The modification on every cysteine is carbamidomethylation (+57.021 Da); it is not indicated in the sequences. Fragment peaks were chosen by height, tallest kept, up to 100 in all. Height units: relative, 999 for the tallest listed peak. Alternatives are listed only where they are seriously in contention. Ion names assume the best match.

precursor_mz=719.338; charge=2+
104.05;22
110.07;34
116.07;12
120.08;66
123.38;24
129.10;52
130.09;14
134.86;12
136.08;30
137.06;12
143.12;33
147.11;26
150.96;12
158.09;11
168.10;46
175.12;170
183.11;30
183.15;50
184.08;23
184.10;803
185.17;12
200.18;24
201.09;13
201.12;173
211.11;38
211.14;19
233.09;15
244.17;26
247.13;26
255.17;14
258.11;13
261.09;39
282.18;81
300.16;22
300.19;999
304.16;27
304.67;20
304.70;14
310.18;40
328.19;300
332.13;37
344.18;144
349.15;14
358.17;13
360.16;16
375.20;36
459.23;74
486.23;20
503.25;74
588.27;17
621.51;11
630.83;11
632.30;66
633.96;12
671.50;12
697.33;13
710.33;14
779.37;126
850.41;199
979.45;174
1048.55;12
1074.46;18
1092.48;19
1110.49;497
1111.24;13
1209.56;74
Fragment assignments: 175.12: y1 +R, 304.16: y2 +E, 375.20: y3 +A, 503.25: y4 +Q, 632.30: y5 +E, 779.37: y6 +F, 850.41: y7 +A, 979.45: y8 +E, 1110.49: y9 +M, 1209.56: y10 +V, 328.19: b2 +K(succ)V, 459.23: b3 +M, 588.27: b4 +E, 158.09: y1-NH3, 486.23: y4-NH3, 1092.48: y9-H2O, 310.18: b2-H2O, 201.12: a1, 300.19: a2, 710.33: p-H2O++, 201.09: internal EA, 233.09: internal ME-CO, 258.11: internal EQ, 261.09: internal ME, 332.13: internal MEA, 360.16: internal VME, 104.05: immonium M, 120.08: immonium F
Best candidate: K(succ)VMEAFEQAER
Conf.: 0.99
Also possible: none
PTMs: succinylation on K1
Intensity explained: 65%
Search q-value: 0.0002
Protein: 2-oxoisovalerate dehydrogenase subunit alpha, mitochondrial (Bckdha, P50136)
Organism: Mus musculus
Order not fixed by the main ion series: none

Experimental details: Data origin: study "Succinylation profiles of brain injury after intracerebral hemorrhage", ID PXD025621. The sample material stems from Mus musculus. Recorded for this sample: strain: C57BL/6; material: brain tissue; treatment: sham (saline injection); time: 3 days after surgery; extract: succinyllysine-enriched peptides. The proteins underwent trypsin digestion. Note that the data were acquired on Q Exactive HF with HCD fragmentation.